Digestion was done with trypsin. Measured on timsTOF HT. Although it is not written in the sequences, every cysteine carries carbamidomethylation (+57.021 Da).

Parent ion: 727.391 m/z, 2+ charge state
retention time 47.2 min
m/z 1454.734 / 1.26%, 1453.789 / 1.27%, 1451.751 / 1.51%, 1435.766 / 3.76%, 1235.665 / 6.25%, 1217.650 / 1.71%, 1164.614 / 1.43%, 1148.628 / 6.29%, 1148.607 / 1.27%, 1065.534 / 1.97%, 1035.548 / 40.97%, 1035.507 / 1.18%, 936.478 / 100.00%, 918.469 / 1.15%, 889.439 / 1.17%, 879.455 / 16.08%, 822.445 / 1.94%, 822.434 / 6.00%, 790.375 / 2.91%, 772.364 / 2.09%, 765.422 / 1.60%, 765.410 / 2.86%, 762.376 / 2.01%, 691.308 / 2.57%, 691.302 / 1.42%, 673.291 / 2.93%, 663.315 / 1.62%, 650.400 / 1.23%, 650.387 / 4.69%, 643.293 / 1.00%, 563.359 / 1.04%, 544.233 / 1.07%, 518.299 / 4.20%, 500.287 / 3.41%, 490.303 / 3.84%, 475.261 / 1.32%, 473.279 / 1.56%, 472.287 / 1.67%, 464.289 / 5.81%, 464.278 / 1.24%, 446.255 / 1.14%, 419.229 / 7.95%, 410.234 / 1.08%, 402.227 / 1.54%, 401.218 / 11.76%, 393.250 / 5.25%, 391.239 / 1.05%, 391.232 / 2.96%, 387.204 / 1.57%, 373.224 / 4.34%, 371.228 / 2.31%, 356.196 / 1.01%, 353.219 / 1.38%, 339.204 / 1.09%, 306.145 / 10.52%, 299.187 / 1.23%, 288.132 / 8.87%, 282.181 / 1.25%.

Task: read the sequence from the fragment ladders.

The precursor m/z of 727.391 at charge 2+ translates to a neutral mass of 1452.767 Da.

y ladder, read from the C-terminal end, beginning with water plus a proton (19.018):
y? 393.250: +374.232 = a stretch that the mass alone does not identify
y? 464.289: +71.039 = A
y? 563.359: +99.070 = V
y? 650.387: +87.028 = S
y? 765.410: +115.023 = D
y? 822.434: +57.024 = G
y? 879.455: +57.021 = G
y? 936.478: +57.023 = G
y? 1035.548: +99.070 = V
y? 1148.628: +113.080 = L/I
y? 1235.665: +87.037 = S
End of the y ladder to MH+: 218.11 = possibly A + F (order not shown)

b series, N-terminal end first, starting from the mass of a proton (1.007):
b? 306.145: +305.138 = a stretch that the mass alone does not identify
b? 419.229: +113.084 = L/I
b? 518.299: +99.070 = V

Combined: [218.11]SLVGGGDSVA[374.232]. These steps give only the mass of each gap. Read L as L or I.

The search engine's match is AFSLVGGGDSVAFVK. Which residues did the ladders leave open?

- AF: calculated 218.106, observed 218.11
- FVK: calculated 374.232, observed 374.232
The whole peptide comes to 1452.761 Da, against 1452.767 measured.

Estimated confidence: 0.99
Explained peaks:
936.478 y_10+
1035.548 y_11+
879.455 y_9+
401.218 b_4-H2O+
306.145 b_3+
288.132 b_3-H2O+
419.229 b_4+
1148.628 y_12+
1235.665 y_13+
822.434 y_8+
464.289 y_4+
393.250 y_3+
650.387 y_6+
518.299 b_5+
490.303 a_5+
500.287 b_5-H2O+
391.232 a_4+
765.410 y_7+
1217.650 y_13-H2O+
918.469 y_10-H2O+
563.359 y_5+